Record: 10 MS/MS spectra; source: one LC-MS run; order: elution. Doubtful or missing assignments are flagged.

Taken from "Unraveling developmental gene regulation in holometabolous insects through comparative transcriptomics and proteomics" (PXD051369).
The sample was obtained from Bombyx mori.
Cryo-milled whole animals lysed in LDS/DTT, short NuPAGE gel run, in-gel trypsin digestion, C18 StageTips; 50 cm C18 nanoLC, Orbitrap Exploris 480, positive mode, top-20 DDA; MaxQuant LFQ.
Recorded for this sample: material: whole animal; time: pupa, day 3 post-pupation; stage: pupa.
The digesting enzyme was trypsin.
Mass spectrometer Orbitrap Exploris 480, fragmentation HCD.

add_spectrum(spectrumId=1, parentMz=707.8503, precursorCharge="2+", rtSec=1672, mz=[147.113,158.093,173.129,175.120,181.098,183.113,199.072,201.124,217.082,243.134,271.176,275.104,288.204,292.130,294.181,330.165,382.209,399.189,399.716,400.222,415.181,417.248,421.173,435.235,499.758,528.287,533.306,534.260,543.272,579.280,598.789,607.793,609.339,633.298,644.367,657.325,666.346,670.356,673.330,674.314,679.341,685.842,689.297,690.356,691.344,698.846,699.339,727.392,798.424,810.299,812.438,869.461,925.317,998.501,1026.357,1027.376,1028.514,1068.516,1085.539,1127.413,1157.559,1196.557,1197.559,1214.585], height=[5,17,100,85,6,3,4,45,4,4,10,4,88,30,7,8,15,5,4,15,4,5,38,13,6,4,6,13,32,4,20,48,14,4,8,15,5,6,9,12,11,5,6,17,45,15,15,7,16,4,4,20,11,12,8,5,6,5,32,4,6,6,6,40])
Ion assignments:
- y1, 175.120
- y5, 533.306
- y6, 727.392
- y7, 798.424
- y7^2+, 399.716
- y8, 869.461
- y8^2+, 435.235
- y9, 998.501
- y9^2+, 499.758
- y10, 1085.539
- y10^2+, 543.272
- y11, 1214.585
- y11^2+, 607.793
- y12^2+, 657.325
- b2, 201.124
- b3, 330.165
- y1-NH3, 158.093
- y10-NH3, 1068.516
- y11-NH3, 1197.559
- y11-H2O^2+, 598.789
- b2-H2O, 183.113
- b4-H2O, 399.189
- a2, 173.129
- parent-H2O^2+, 698.846
- parent-NH3^2+, 699.339
- internal ES-H2O, 199.072
- internal ES, 217.082
Putative peptide: TVESEAAH[Carbamidomethyl]GTVTR
Estimated probability: 70%
Other contenders: other (confidence 30%)

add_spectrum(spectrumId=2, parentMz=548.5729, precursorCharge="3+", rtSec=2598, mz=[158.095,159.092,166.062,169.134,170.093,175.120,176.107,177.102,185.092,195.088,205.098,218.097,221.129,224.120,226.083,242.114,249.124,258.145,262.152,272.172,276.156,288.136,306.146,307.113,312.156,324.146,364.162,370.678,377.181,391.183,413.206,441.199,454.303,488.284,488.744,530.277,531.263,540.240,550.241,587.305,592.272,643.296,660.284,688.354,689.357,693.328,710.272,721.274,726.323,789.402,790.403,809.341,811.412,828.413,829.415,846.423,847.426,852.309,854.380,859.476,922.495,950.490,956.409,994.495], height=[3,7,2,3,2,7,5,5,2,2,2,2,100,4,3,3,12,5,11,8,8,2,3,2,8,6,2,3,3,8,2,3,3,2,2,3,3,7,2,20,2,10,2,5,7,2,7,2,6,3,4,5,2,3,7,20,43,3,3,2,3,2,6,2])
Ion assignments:
- y1, 175.120
- y5, 710.272
- y6, 809.341
- y7, 956.409
- y10^2+, 660.284
- b2, 324.146
- b4, 550.241
- y1-NH3, 158.095
- immonium W, 159.092
Putative peptide: WHPEHFVC[Carbamidomethyl]NTC[Carbamidomethyl]R as its M+1 isotope
Estimated probability: 85%
Other contenders: other (confidence 15%)
Modified residues: carbamidomethylation on C8 and carbamidomethylation on C11; Bonds covered: 6 of 11; Stretches of unproven order: W1-H2, P3-E4, C8-C11

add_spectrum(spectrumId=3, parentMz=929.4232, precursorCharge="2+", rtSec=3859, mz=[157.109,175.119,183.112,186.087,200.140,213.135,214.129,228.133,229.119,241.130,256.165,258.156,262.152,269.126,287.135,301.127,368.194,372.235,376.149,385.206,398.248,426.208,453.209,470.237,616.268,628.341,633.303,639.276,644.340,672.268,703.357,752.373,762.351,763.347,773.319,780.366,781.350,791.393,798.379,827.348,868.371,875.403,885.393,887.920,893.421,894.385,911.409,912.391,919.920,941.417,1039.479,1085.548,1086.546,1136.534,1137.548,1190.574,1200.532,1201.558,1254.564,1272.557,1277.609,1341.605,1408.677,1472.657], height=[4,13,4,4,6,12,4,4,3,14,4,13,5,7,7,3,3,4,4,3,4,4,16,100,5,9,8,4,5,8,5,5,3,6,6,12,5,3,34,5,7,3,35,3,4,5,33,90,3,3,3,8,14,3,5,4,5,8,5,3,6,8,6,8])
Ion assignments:
- y1, 175.119
- y6, 628.341
- y7, 791.393
- y9, 1039.479
- y12, 1254.564
- y13, 1341.605
- y14, 1472.657
- b2, 186.087
- b3, 287.135
- y1-H2O, 157.109
- y12-CH4SO, 1190.574
- y13-CH4SO, 1277.609
- y17-NH3^2+, 885.393
- b3-H2O, 269.126
- b4-H2O, 368.194
Putative peptide: ANTVMSGGTTM[Oxidation]YPGIADR
Estimated probability: 90%
Modified residues: oxidation on M11; Bonds covered: 9 of 17; Stretches of unproven order: A1-N2, G7-T9, T10-M11, P13-D17

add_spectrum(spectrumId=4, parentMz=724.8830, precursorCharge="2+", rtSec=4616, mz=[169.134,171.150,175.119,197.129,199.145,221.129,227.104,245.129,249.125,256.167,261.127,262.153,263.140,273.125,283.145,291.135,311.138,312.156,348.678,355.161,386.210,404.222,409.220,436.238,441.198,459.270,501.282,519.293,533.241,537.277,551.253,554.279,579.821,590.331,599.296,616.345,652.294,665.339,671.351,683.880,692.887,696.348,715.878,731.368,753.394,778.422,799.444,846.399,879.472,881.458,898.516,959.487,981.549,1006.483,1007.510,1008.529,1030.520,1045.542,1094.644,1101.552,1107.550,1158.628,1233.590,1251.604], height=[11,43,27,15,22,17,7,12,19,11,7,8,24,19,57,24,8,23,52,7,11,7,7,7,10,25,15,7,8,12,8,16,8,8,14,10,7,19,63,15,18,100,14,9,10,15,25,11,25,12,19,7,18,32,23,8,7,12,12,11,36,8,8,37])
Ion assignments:
- y1, 175.119
- y4, 459.270
- y6, 671.351
- y7, 799.444
- y8, 898.516
- y9, 1045.542
- y10, 1158.628
- y10^2+, 579.821
- b2, 291.135
- b3, 404.222
- b4, 551.253
- b6, 778.422
- y9-CH4SO, 981.549
- b2-H2O, 273.125
- b3-H2O, 386.210
- b4-H2O, 533.241
- a2, 263.140
- parent-CH4SO^2+, 692.887
- parent-H2O^2+, 715.878
Putative peptide: [Acetyl]-TFIM[Oxidation]VKPDGVQR
Estimated probability: 40%
Other contenders: other (confidence 60%)

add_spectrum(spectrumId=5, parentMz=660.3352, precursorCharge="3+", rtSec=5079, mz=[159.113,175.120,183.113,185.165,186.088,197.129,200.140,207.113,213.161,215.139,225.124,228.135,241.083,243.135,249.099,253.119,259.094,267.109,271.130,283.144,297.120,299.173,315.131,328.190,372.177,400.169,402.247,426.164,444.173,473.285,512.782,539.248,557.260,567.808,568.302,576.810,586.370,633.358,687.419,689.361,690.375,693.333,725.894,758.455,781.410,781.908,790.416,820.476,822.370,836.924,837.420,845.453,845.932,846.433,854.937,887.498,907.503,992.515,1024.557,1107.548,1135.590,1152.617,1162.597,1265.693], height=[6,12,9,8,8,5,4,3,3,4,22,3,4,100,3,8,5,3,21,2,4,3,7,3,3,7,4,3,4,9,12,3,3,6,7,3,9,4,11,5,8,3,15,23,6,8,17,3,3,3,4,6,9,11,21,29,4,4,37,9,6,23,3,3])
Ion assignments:
- y1, 175.120
- y3, 402.247
- y4, 473.285
- y5, 586.370
- y6, 687.419
- y7, 758.455
- y8, 887.498
- y9, 1024.557
- y9^2+, 512.782
- y10, 1152.617
- y10^2+, 576.810
- y11, 1265.693
- y11^2+, 633.358
- y12^2+, 690.375
- y13^2+, 725.894
- y14^2+, 790.416
- y15^2+, 854.937
- b2, 271.130
- b3, 400.169
- y10-NH3, 1135.590
- y10-H2O^2+, 567.808
- y10-NH3^2+, 568.302
- y14-H2O^2+, 781.410
- y14-NH3^2+, 781.908
- y15-H2O^2+, 845.932
- b2-H2O, 253.119
- a2, 243.135
- a3, 372.177
- internal AN, 186.088
- internal TL-H2O, 197.129
- internal NI-CO, 200.140
- internal TL, 215.139
- internal NI, 228.135
- internal EE-H2O, 241.083
- internal HE-H2O, 249.099
- internal EE, 259.094
- internal HE, 267.109
- internal EAN-H2O, 297.120
- internal ANI, 299.173
- internal EAN, 315.131
- internal EEAN, 444.173
- y15-H2O^2+ iso1, 846.433
Putative peptide: [Acetyl]-DLEEANIQHEATLANLR
Estimated probability: 70%
Other contenders: other (confidence 30%)

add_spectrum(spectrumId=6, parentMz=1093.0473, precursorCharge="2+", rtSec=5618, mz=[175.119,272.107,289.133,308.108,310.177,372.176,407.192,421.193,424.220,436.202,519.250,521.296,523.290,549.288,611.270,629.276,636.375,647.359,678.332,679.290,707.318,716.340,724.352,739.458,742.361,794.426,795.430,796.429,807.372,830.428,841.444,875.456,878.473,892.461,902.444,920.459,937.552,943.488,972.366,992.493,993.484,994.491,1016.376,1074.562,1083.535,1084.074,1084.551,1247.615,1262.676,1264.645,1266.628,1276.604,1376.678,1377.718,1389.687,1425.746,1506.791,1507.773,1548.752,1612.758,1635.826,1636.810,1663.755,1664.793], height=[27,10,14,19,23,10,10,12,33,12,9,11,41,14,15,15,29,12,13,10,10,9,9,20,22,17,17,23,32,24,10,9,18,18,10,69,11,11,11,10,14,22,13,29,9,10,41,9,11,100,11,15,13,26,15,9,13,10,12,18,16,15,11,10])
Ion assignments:
- y2, 310.177
- y3, 424.220
- y4, 523.290
- y5, 636.375
- y8, 937.552
- y11, 1264.645
- y12, 1377.718
- y13, 1506.791
- y14, 1635.826
- b2, 289.133
- b3, 436.202
- b4, 549.288
- b5, 678.332
- b6, 807.372
- b7, 920.459
- b13, 1548.752
- y3-NH3, 407.192
- y11-NH3, 1247.615
- b2-NH3, 272.107
- b7-H2O, 902.444
- b12-H2O^2+, 716.340
- a4, 521.296
- a7, 892.461
- parent-H2O^2+, 1083.535
- internal C[Carbamidomethyl]F, 308.108
- internal IEE, 372.176
- internal C[Carbamidomethyl]FI, 421.193
- internal FIEE, 519.250
Putative peptide: KC[Carbamidomethyl]FIEEIPDDTTVIVNYK as its M+1 isotope
Estimated probability: 99%
Modified residues: carbamidomethylation on C2; Bonds covered: 11 of 17; Stretches of unproven order: K1-C2, P8-D10, T11-V13, Y17-K18

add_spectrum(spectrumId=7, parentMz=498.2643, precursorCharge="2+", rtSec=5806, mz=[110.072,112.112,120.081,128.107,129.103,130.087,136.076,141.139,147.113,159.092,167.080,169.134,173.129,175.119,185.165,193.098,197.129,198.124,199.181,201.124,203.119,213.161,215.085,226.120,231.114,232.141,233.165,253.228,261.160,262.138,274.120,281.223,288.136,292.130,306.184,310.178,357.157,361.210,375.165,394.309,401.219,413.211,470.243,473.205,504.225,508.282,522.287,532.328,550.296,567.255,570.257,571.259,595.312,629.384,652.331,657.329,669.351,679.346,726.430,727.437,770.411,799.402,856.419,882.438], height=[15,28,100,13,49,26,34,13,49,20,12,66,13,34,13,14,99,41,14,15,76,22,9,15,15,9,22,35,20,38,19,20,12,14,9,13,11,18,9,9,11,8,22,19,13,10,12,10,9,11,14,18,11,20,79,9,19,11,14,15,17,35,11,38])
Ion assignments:
- y1, 147.113
- y2, 262.138
- y3, 361.210
- y4, 508.282
- y5, 595.312
- y6, 652.331
- y7, 799.402
- y8, 856.419
- b2, 197.129
- b4, 401.219
- y1-H2O, 129.103
- y1-NH3, 130.087
- b5-H2O, 470.243
- a1, 112.112
- a2, 169.134
- internal FGS-H2O, 274.120
- internal FGS, 292.130
- immonium F, 120.081
Putative peptide: [Delta:H(2)C(2)]-IGFGSFVDK
Estimated probability: 85%
Other contenders: other (confidence 15%)
Modified residues: an acetaldehyde adduct on the N-terminus; Bonds covered: 8 of 8; Stretches of unproven order: none

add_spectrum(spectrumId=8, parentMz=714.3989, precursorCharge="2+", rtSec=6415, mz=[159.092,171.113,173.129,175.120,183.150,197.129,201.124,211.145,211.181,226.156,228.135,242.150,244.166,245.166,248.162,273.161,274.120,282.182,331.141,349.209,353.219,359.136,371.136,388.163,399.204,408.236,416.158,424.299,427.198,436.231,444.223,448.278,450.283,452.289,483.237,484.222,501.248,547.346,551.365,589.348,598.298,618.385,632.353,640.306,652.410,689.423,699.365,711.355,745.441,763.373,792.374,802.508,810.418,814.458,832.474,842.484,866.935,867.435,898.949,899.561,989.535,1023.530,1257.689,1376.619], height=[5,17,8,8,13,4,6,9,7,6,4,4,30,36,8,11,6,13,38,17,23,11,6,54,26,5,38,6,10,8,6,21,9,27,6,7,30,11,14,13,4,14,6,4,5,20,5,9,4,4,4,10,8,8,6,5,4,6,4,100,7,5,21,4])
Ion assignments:
- y2, 248.162
- y3, 349.209
- y4, 448.278
- y5, 547.346
- y6, 618.385
- y7, 689.423
- y8, 802.508
- y9, 899.561
- y9^2+, 450.283
- y13, 1257.689
- b2, 171.113
- b3, 228.135
- b9, 810.418
- internal AAV, 242.150
- internal PLA, 282.182
- internal PLAA, 353.219
- internal GN[Ammonia-loss]GF, 359.136
- internal PLAAV, 452.289
Putative peptide: GIGN[Ammonia-loss]GFPLAAVVTTK
Estimated probability: 60%
Other contenders: other (confidence 40%)

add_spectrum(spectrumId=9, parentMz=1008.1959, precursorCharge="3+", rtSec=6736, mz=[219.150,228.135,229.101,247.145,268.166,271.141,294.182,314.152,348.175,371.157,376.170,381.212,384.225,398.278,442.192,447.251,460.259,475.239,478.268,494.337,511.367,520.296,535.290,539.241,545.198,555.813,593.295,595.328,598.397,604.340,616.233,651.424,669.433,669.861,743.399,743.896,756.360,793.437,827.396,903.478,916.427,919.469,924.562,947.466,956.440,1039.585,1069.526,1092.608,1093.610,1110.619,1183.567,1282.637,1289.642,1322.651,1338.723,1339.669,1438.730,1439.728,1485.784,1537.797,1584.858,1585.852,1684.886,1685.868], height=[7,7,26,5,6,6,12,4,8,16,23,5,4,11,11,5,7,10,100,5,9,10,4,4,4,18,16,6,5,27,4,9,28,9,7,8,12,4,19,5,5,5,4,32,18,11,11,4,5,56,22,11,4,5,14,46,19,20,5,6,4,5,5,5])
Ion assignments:
- y2, 294.182
- y3, 381.212
- y4, 478.268
- y5, 593.295
- y6, 756.360
- y7, 827.396
- y8, 956.440
- y9, 1069.526
- y10, 1183.567
- y11, 1282.637
- y12, 1339.669
- y13, 1438.730
- y14, 1537.797
- b3, 398.278
- b4, 511.367
- b5, 598.397
- b6, 669.433
- b9, 924.562
- b10, 1039.585
- b10^2+, 520.296
- b11, 1110.619
- b11^2+, 555.813
- b12^2+, 604.340
- b13, 1338.723
- b13^2+, 669.861
- b14, 1485.784
- b14^2+, 743.399
- b15, 1584.858
- y4-H2O, 460.259
- b2-NH3, 268.166
- b4-NH3, 494.337
- b6-H2O, 651.424
- b11-H2O, 1092.608
- internal FV-CO, 219.150
- internal NL, 228.135
- internal PM, 229.101
- internal FV, 247.145
- internal GVN, 271.141
- internal PSAD, 371.157
- internal PMF, 376.170
- internal GVNL, 384.225
- internal PSADA, 442.192
- internal PMFV, 475.239
- b14^2+ iso1, 743.896
- b11-H2O iso1, 1093.610
- y13 iso1, 1439.728
- b15 iso1, 1585.852
Putative peptide: [Carbamidomethyl]-KVIISAPSADAPMFVVGVNLEAYDPSFK
Estimated probability: 35%
Other contenders: K[Carbamidomethyl]VIISAPSADAPMFVVGVNLEAYDPSFK (confidence 35%); other (confidence 30%)
Localization is not certain.

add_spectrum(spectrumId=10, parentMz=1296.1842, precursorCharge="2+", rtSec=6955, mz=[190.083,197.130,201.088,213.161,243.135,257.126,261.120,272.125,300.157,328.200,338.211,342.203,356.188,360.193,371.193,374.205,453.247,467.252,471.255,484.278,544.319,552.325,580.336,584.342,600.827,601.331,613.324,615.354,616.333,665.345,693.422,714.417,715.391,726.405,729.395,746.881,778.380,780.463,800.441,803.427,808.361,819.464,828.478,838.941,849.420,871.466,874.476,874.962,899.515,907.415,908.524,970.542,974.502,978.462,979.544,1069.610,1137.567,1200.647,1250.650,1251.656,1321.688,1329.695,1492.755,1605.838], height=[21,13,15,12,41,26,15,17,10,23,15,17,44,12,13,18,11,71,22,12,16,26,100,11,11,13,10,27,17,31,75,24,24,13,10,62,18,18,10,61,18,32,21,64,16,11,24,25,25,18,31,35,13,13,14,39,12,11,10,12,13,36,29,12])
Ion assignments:
- y2, 190.083
- y3, 261.120
- y4, 374.205
- y6, 616.333
- b6, 453.247
- b11, 970.542
- b12, 1069.610
- b13, 1200.647
- b14, 1329.695
- b15, 1492.755
- b16, 1605.838
- internal GAGA, 257.126
- internal AAE, 272.125
- internal AEV, 300.157
- internal EVL, 342.203
- internal PVY, 360.193
- internal AAEV, 371.193
- internal PVYLA, 544.319
- internal PVYLAA, 615.354
Putative peptide: VGAGAPVYLAAVMEYLAAEVLELAGN
Estimated probability: 99%
Modified residues: none; Bonds covered: 11 of 25; Stretches of unproven order: V1-P6, V7-A11, A17-V20, L21-E22, G25-N26